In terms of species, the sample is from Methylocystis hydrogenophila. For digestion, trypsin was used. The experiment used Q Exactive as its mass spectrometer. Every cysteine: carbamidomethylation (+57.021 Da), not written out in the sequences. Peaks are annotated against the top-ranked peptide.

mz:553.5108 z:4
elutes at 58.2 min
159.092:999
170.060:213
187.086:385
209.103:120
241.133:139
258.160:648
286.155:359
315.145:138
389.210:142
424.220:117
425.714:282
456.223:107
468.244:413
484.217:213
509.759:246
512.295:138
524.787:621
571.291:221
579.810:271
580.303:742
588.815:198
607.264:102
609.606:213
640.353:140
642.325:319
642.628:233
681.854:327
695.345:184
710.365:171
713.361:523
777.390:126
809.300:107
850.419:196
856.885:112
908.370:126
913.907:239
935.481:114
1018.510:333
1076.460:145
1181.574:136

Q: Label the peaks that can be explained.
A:
424.220 → y4
571.291 → y5
642.325 → y6
713.361 → y7
850.419 → y8
425.714 → y8²⁺
1018.510 → y10
509.759 → y10²⁺
1181.574 → y11
856.885 → y15²⁺
913.907 → y16²⁺
609.606 → y16³⁺
642.628 → y17³⁺
286.155 → b2
258.160 → a2
209.103 → internal HA
159.092 → Imm-W

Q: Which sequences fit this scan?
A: VWVNCYHAYPAHAAFGGYK (firm, 99%)

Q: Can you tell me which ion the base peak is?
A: The ion Imm-W gives the peak at m/z 159.092; it corresponds to the immonium ion of tryptophan.

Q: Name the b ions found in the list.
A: b2.

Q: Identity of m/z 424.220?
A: The ion observed at m/z 424.220 is y4. It represents the last 4 residues (GGYK), charge 1+.

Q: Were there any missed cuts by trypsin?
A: None present.